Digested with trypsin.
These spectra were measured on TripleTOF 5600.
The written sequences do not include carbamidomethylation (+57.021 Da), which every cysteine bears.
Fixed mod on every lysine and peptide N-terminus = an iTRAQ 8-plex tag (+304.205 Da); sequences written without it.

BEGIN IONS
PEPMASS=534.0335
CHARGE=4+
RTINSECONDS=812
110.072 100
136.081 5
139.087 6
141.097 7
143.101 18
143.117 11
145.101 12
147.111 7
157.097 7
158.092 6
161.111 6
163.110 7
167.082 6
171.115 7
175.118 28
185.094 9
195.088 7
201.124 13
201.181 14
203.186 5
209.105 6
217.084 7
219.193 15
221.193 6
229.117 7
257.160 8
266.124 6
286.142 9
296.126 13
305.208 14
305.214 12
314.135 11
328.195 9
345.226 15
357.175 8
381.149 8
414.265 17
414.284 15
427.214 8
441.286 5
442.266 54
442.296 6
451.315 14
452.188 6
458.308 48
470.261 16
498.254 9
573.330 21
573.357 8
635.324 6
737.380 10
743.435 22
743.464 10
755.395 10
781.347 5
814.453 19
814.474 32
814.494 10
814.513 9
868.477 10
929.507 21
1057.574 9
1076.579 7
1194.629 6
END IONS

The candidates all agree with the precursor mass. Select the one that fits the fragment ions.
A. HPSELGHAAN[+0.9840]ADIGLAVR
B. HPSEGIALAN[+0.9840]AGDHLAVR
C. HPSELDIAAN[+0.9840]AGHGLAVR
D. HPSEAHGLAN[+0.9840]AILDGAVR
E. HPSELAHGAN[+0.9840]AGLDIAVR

Answer: E
Matched ions (b and y): 9 for A, 5 for B, 6 for C, 7 for D and 14 for E.

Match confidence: 90%
Lower-ranked matches: HPSELAHGANAGLDIAVR at M+1 - 10%
Peak annotations (top candidate): H immonium 110.072, GL-CO internal 143.117, PS-CO internal 157.097, y1-NH3 158.092, PS-H2O internal 167.082, GL internal 171.115, y1 175.118, PS internal 185.094, HG internal 195.088, LD-CO internal 201.124, AH internal 209.105, SE internal 217.084, LD internal 229.117, y2-NH3 257.160, AHG internal 266.124, GLD internal 286.142, PSE-H2O internal 296.126, intact tag 305.214, PSE internal 314.135, y3-NH3 328.195, y3 345.226, N[+0.9840]AGL internal 357.175, HGAN[+0.9840] internal 381.149, a1 414.284, PSEL internal 427.214, y4-NH3 441.286, b1 442.266, y4 458.308, b6^2+ 470.261, PSELA internal 498.254, y5 573.330, b4-H2O 737.380, y7 743.435, b4 755.395, y8 814.474, b5 868.477, y9 929.507, y11 1057.574, b7 1076.579, y12 1194.629